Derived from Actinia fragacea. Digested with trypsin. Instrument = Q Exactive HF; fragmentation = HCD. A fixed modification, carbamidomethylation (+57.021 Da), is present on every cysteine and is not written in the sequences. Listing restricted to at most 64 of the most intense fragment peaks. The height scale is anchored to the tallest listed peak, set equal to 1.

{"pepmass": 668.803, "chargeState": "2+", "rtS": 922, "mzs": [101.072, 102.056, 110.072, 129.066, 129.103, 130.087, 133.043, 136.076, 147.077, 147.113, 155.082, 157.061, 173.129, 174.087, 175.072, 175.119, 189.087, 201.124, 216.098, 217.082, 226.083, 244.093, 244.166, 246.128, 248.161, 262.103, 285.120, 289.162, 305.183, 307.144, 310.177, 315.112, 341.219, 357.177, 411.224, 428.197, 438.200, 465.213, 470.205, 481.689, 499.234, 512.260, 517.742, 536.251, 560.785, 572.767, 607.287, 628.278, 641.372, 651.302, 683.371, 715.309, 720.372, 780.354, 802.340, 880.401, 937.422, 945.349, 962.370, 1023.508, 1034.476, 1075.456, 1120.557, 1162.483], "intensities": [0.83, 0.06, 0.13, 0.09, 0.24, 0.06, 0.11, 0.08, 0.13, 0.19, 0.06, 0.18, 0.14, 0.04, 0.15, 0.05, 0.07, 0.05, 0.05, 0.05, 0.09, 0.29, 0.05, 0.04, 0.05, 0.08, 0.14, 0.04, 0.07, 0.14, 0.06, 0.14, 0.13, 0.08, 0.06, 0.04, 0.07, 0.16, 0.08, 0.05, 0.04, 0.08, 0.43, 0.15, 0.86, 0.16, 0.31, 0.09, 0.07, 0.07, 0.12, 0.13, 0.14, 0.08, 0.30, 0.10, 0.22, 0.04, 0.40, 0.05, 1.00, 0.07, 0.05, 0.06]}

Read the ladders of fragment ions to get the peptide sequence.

Precursor at m/z 668.803 and 2+, hence neutral mass 1335.591 Da.

We read the y series from the C-terminus, starting from water plus a proton (19.018):
y1 147.113: +128.095 = K
y2 248.161: +101.048 = T
y3 305.183: +57.022 = G
y4 465.213: +160.030 = C(+57.02)
y5 536.251: +71.038 = A
y6 607.287: +71.036 = A
y7 720.372: +113.085 = L/I
y8 880.401: +160.029 = C(+57.02)
y9 937.422: +57.021 = G
y10 1034.476: +97.054 = P
Subtract the last y ion from the whole peptide (MH+): 302.12 = a gap, left open

Sequence with mass gaps: <302.12>PGCLAACGTK. L = Leu or Ile.

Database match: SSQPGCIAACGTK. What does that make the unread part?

The gap of 302.12 is SSQ, calculated 302.123.
Total: 1335.591 Da calculated, 1335.591 Da from the precursor.

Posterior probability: 0.99
Fragment ions: 147.11 y1, 248.16 y2, 305.18 y3, 465.21 y4, 536.25 y5, 607.29 y6, 720.37 y7, 880.40 y8, 937.42 y9, 1034.48 y10, 517.74 y10²⁺, 175.07 b2, 129.10 y1-H2O, 130.09 y1-NH3, 572.77 y11-H2O²⁺, 157.06 b2-H2O, 285.12 b3-H2O, 147.08 a2, 315.11 PGC internal, 428.20 PGCI internal, 499.23 PGCIA internal, 101.07 Q immonium, 133.04 C(cam) immonium